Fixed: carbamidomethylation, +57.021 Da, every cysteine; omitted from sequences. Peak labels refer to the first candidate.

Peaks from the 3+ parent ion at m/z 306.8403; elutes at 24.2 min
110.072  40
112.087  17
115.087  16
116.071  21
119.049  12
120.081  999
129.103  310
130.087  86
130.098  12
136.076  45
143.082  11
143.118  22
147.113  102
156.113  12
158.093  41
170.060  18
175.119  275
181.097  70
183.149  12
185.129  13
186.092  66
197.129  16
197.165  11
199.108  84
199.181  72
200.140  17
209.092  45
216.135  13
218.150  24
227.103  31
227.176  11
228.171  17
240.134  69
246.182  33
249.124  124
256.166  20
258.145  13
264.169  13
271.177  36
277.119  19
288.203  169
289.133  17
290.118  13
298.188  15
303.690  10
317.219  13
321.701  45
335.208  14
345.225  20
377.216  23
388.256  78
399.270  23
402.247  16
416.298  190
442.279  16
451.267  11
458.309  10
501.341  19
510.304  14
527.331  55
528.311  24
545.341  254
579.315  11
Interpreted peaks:
ion	m/z
y1 +R	175.119
y2 +L	288.203
y3 +K	416.298
y4 +E	545.341
y5++ +P	321.701
b2 +FE	277.119
y1-NH3	158.093
y2-NH3	271.177
y3-NH3	399.270
y3-NH3++	200.140
y4-H2O	527.331
y4-NH3	528.311
y4-H2O++	264.169
y6-H2O++	377.216
a2	249.124
int. EP-CO	199.108
int. EP-H2O	209.092
int. EP	227.103
int. EK-H2O	240.134
int. EK	258.145
immonium R-NH3	112.087
immonium F	120.081
ID: FEPEKLR, high, 98%
Theoretical neutral mass: 917.4971 Da | Precursor mass error: +2.2 ppm | Bond coverage: 5 of 6 | Protein match: Calponin-1 (Cnn1, Q08091)

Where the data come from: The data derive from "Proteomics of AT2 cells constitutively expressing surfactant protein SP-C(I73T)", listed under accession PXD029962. Sample origin: Mus musculus. The sample: strain: C57BL/6J; material: isolated lung alveolar type 2 cells; genotype: Sftpc I73T knock-in (I73T/CreERT). The enzyme used for digestion was trypsin. Acquisition: HCD on Q Exactive HF.